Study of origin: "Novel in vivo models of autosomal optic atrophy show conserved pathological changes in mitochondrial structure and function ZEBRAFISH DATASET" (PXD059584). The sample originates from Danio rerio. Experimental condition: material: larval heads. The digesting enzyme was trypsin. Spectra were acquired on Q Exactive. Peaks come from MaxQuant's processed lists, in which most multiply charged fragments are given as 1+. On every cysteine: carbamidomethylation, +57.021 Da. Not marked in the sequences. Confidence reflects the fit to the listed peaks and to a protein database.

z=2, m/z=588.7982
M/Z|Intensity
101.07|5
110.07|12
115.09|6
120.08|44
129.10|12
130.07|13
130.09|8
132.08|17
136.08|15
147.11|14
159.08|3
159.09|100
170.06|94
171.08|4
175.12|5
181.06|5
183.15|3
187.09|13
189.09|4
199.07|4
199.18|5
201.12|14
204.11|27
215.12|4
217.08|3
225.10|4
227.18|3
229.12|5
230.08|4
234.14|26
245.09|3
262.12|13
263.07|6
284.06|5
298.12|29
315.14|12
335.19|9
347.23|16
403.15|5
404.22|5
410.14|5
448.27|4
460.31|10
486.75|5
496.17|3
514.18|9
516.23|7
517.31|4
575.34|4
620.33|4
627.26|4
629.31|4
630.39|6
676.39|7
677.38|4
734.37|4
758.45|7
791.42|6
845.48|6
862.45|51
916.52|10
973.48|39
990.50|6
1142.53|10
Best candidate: WQADTDLLSK
How sure: 0.99
Other contenders: n/a
Formula: C52H81N13O18 | Mass error: -0.3 ppm | Share of listed intensity explained: 49% | Bond coverage: 9 of 9 | Organism: Danio rerio | Observed mass: 1175.582 Da | Stretches of unproven order: none
Assigned peaks:
101.07	immonium Q
129.10	y(1)-H2O
130.09	y(1)-NH3
147.11	y(1)
159.09	immonium W
189.09	internal DT-CO
199.07	internal DT-H2O
199.18	internal LL-CO
201.12	internal LS
217.08	internal DT
227.18	internal LL
229.12	internal DL
234.14	y(2)
298.12	b(2)-NH3
315.14	b(2)
347.23	y(3)
403.15	internal ADTD
460.31	y(4)
486.75	y(9)-H2O++
575.34	y(5)
676.39	y(6)
791.42	y(7)
862.45	y(8)
973.48	y(9)-NH3
990.50	y(9)